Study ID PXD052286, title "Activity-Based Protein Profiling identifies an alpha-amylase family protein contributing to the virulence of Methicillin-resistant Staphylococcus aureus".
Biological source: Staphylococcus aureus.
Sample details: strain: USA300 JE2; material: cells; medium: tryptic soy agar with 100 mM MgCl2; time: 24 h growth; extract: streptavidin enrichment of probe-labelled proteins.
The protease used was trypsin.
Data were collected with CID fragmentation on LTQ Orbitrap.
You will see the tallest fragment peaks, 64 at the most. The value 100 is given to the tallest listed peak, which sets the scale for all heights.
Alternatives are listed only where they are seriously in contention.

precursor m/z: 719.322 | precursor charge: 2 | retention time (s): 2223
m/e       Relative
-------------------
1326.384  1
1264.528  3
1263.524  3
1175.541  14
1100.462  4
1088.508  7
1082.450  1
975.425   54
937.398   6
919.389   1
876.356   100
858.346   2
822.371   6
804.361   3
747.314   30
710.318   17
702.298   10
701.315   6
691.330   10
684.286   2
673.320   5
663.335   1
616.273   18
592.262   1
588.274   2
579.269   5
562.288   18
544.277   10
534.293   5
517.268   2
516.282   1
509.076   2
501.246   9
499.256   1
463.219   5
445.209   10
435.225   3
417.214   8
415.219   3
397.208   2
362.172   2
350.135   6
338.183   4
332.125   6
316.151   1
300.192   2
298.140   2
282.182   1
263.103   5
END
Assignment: FDSLVEMDYYR
P(correct): 99%
Formula: C65H92N14O21S
Matched intensity: 91%
Taxon: Staphylococcus aureus
Residues the ladder does not order: F1-D2
Peak labels: y6 (876.356), y7 (975.425), y5 (747.314), b5 (562.288), y4 (616.273), parent-18^2 (710.318), y9 (1175.541), b4-18 (445.209), b6 (691.330), b5-18 (544.277), y3 (501.246), y8 (1088.508), b7 (822.371), b3-18 (332.125), b3 (350.135), b8 (937.398), b4 (463.219), y9-18^2 (579.269), a5 (534.293), b6-18 (673.320), b2 (263.103), y2 (338.183), b9 (1100.462), int DSLV (415.219), a4 (435.225), b10 iso1 (1264.528), b10 (1263.524), b7-18 (804.361), y9^2 (588.274), int SLV (300.192), y6-18 (858.346), int DSL-18 (298.140), int SLV-18 (282.182), int DSL (316.151), b9-18 (1082.450), b8-18 (919.389), a6 (663.335)